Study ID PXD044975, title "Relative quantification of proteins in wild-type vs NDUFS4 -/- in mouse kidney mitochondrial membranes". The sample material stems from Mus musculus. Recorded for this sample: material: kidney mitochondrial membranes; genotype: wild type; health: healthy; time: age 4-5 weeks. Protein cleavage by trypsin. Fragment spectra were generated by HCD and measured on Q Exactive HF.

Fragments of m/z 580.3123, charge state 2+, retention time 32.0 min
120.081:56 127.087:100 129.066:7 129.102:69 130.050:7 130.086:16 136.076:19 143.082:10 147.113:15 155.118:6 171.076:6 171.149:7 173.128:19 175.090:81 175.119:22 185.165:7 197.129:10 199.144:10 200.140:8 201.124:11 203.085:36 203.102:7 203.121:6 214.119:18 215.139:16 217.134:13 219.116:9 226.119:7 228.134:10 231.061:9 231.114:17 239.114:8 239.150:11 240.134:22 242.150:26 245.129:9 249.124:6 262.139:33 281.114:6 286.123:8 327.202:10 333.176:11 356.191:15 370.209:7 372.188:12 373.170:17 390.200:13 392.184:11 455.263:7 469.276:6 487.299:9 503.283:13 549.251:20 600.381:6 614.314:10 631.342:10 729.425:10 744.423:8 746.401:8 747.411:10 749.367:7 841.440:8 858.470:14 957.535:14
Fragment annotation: 262.139 is y2, 390.200 is y3, 503.283 is y4, 631.342 is y5, 744.423 is y6, 858.470 is y7, 957.535 is y8, 203.085 is b2, 372.188 is y3-H2O, 373.170 is y3-NH3, 614.314 is y5-NH3, 841.440 is y7-NH3, 175.090 is a2, 327.202 is int VNL, 356.191 is int NLQ, 370.209 is int QIQ, 455.263 is int VNLQ, 469.276 is int NLQI
Sequence: AMVNLQIQKD 99%
Modifications: none
Formula: C49H86N14O16S
Theoretical neutral mass: 1158.6067 Da
Intensity explained: 31%
Cleavages seen: 7 of 9
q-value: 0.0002
Protein: CDGSH iron-sulfur domain-containing protein 1 (Cisd1, Q91WS0)
Residues: 43-52
Species: Mus musculus
Order not shown by the fragments: A1-M2, K9-D10